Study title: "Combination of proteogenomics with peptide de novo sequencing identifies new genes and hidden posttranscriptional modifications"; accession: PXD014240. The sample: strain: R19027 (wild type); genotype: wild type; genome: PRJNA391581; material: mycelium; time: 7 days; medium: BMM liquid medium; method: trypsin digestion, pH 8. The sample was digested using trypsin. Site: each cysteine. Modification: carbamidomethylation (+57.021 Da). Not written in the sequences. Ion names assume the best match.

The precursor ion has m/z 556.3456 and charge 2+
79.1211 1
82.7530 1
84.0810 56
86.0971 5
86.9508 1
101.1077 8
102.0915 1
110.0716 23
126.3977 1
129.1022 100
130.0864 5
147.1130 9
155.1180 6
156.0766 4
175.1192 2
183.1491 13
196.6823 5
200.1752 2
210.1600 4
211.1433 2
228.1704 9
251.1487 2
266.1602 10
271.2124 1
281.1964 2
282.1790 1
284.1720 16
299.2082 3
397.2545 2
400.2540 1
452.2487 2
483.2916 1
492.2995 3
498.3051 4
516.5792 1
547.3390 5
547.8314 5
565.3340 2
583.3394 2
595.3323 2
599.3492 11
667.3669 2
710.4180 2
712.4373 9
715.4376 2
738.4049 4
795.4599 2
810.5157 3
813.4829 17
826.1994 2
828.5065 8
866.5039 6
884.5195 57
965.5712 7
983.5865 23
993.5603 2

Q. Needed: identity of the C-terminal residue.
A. Lysine, symbol K.

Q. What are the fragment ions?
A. K-NH3 immonium = 84.0810, L/I immonium = 86.0971, a1 = 101.1077, H immonium = 110.0716, y1-H2O = 129.1022, y1-NH3 = 130.0864, y1 = 147.1130, a2 = 200.1752, b2-H2O = 210.1600, b2-NH3 = 211.1433, b2 = 228.1704, internal LH = 251.1487, y2-H2O = 266.1602, a3 = 271.2124, b3-H2O = 281.1964, b3-NH3 = 282.1790, y2 = 284.1720, b3 = 299.2082, y3 = 397.2545, b4 = 400.2540, b9 2+ = 483.2916, y9 2+ = 492.2995, y4 = 498.3051, p-H2O 2+ = 547.3390, p-NH3 2+ = 547.8314, y5 = 599.3492, y6 = 712.4373, b7 = 715.4376, y7-H2O = 795.4599, b8-H2O = 810.5157, y7 = 813.4829, b8 = 828.5065, y8-H2O = 866.5039, y8 = 884.5195, b9 = 965.5712, y9 = 983.5865

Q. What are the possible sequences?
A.
1. KVATLTTLHK, 99%

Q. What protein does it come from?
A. M protein repeat protein (SMACR_04017, A0A8S8ZKF5), residues 389 to 398.

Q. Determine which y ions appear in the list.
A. y1, y2, y3, y4, y5, y6, y7, y8 and y9.

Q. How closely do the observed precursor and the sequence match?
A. The error is +0.5 ppm relative to the theoretical m/z of 556.3453.

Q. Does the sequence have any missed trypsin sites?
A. Cleavage did not occur after K1; the total is 1.